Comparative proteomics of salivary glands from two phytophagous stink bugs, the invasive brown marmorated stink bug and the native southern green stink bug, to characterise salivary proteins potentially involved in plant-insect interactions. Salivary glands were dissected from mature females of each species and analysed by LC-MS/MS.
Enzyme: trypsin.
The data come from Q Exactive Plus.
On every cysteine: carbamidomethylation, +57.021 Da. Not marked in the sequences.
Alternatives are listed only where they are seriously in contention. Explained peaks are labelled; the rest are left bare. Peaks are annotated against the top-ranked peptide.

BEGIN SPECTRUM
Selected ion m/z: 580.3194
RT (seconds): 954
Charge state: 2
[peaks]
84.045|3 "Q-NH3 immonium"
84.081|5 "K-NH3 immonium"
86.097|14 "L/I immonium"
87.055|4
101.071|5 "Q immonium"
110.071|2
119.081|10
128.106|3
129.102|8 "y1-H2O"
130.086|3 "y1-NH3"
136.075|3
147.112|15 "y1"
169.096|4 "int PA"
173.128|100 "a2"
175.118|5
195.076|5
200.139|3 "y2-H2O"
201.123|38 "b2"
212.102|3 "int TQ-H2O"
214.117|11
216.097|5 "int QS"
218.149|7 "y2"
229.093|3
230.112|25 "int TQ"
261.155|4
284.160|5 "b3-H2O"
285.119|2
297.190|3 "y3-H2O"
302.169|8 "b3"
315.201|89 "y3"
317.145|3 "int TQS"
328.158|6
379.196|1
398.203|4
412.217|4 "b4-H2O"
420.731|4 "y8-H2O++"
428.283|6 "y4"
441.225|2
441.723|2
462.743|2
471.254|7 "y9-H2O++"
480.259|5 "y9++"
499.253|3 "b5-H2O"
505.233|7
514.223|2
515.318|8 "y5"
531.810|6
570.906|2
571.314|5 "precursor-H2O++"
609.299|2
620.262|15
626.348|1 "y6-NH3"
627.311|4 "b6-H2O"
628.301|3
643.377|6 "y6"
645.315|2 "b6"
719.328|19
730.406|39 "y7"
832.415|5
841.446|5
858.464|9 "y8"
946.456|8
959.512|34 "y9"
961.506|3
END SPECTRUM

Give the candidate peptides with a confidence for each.
SITQSQSIPAK
Conf.: 0.99
Other candidates: n/a
Another precursor seems to contribute: VNNLVDSNER, charge 2, m/z 580.29; its peaks: 175.118 (y1), 214.117 (b2), 328.158 (b3), 505.233 (y4), 620.262 (y5), 719.328 (y6), 832.415 (y7), 946.456 (y8)